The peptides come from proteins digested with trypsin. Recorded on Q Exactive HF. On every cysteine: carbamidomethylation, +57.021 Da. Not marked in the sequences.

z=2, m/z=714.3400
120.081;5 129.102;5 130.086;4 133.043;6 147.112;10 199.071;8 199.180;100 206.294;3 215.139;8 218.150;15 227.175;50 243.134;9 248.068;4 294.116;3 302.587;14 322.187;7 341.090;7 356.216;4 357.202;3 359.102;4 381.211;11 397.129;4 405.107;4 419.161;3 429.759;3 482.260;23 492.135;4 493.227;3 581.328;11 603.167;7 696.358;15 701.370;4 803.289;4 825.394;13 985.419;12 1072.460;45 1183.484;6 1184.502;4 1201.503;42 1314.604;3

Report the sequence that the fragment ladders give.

Precursor record: m/z 714.3400 | charge 2+ | neutral mass 1426.665 Da.

y fragments, read from the C-terminus, starting with one water and one proton (19.018):
y1 147.112: +128.094 = K
y2 218.150: +71.038 = A
y3 381.211: +163.061 = Y
y4 482.260: +101.049 = T
y5 581.328: +99.068 = V
y6 696.358: +115.030 = D
y7 825.394: +129.036 = E
y8 985.419: +160.025 = C(+57.02)
y9 1072.460: +87.041 = S
y10 1201.503: +129.043 = E
y11 1314.604: +113.101 = L/I
Between the last y ion and the whole peptide (MH+): 113.07 = L/I

Reading from the N-terminal end, the b series starts at a proton (1.007):
b2 227.175: +226.168 = perhaps L/I + L/I
b3 356.216: +129.041 = E

The spectrum matches LLESCEDVTYAK, whose calculated mass is 1426.665 Da. The ladders do not distinguish L from I.

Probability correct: 99%
Identified fragments: 147.112 -> y1, 218.150 -> y2, 381.211 -> y3, 482.260 -> y4, 581.328 -> y5, 696.358 -> y6, 825.394 -> y7, 985.419 -> y8, 493.227 -> y8^2, 1072.460 -> y9, 1201.503 -> y10, 1314.604 -> y11, 227.175 -> b2, 356.216 -> b3, 129.102 -> y1-H2O, 130.086 -> y1-NH3, 1183.484 -> y10-H2O, 199.180 -> a2, 215.139 -> LE-CO internal, 243.134 -> LE internal, 248.068 -> SC internal, 405.107 -> CED internal, 492.135 -> SCED internal, 133.043 -> Imm-C(cam)